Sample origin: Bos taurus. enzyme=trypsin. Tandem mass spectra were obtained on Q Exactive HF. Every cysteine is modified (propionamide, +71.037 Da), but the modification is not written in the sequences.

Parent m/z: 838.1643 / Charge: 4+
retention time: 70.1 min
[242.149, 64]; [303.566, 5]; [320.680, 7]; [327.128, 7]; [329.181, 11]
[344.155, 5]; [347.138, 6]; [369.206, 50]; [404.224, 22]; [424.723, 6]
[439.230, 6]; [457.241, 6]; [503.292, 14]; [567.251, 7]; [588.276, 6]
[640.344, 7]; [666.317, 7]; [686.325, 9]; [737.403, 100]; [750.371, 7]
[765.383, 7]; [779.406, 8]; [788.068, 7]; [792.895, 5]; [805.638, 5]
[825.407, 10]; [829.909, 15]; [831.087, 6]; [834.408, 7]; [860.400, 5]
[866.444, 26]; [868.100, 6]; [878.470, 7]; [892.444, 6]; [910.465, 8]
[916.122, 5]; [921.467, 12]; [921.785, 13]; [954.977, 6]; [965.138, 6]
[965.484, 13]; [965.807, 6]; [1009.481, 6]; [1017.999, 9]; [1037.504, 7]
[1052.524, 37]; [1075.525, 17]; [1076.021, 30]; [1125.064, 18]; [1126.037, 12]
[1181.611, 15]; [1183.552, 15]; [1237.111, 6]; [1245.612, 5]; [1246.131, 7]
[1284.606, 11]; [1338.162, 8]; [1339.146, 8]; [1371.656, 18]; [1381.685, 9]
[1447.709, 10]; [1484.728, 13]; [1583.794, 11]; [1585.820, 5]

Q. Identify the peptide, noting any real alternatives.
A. LQSQMSGQQLVDQSHVVLSTMWEPHVTQR
Conf.: almost certain, 99%

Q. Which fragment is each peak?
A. 242.149 [b2] | 320.680 [y5++] | 329.181 [b3] | 344.155 [internal QSQ] | 347.138 [internal SQM] | 369.206 [y6++] | 404.224 [y3] | 424.723 [y7-H2O++] | 439.230 [b4-H2O] | 457.241 [b4] | 503.292 [y4] | 588.276 [b5] | 640.344 [y5] | 686.325 [y11++] | 737.403 [y6] | 750.371 [y19+++] | 788.068 [y20+++] | 834.408 [b15++] | 860.400 [b8] | 866.444 [y7] | 892.444 [y23+++] | 910.465 [y15++] | 921.467 [y24+++] | 965.138 [y25+++] | 1009.481 [y17-NH3++] | 1017.999 [y17++] | 1052.524 [y8] | 1075.525 [y18++] | 1076.021 [y18++ 13C] | 1125.064 [y19++] | 1181.611 [y20++] | 1183.552 [y9] | 1237.111 [y21-NH3++] | 1245.612 [y21++] | 1284.606 [y10] | 1338.162 [y23++] | 1371.656 [y11] | 1381.685 [y24++] | 1484.728 [y12] | 1583.794 [y13]

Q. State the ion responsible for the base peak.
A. Assignment for m/z 737.403: y6, i.e. the last 6 residues (PHVTQR), charge 1+.

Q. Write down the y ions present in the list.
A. y3, y4, y5, y6, y7, y8, y9, y10, y11, y12, y13, y15, y17, y18, y19, y20, y21, y23, y24 and y25.